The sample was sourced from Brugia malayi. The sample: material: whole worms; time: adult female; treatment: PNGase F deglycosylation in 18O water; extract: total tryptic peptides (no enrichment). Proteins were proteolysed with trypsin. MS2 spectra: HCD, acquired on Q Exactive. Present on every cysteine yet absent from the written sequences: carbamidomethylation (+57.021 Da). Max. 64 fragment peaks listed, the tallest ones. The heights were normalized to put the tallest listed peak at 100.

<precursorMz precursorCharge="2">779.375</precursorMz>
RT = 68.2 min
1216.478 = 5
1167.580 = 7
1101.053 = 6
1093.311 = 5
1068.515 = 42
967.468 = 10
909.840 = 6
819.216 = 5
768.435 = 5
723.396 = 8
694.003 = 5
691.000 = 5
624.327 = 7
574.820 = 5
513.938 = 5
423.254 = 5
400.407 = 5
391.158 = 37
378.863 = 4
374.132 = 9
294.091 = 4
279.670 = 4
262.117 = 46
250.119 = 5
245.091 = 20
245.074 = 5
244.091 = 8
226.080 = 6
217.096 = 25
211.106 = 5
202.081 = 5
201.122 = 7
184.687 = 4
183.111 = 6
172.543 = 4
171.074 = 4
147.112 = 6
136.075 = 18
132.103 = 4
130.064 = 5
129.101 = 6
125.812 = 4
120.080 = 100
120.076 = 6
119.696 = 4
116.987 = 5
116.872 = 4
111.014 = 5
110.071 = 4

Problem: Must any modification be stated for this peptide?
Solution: Modified: yes (deamidation on N6).

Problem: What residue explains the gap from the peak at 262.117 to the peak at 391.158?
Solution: The separation is 129.041, consistent with glutamate (E) at residue mass 129.043.

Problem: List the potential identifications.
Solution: FNEVTN(deam)EVSNYIK (prob. 0.95)

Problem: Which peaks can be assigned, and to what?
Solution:
mz,ion
120.080,imm F
262.117,b(2)+
1068.515,y(9)+
391.158,b(3)+
245.091,b(2)-NH3+
136.075,imm Y
967.468,y(8)+
374.132,b(3)-NH3+
723.396,y(6)+
244.091,NE internal
1167.580,y(10)+
624.327,y(5)+
201.122,VT internal
147.112,y(1)+
129.101,y(1)-H2O+
226.080,NE-H2O internal
183.111,VT-H2O internal
202.081,SN internal
423.254,y(3)+
245.074,N(deam)E internal

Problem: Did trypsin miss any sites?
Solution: None present.

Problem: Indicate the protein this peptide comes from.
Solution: Elongation factor 1-alpha (Bm5195, A0A1I9G191), residues 167 to 179 (shared; other genes: 1).

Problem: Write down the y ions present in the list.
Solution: y1, y3, y5, y6, y8, y9 and y10.

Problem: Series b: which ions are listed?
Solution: b2 and b3.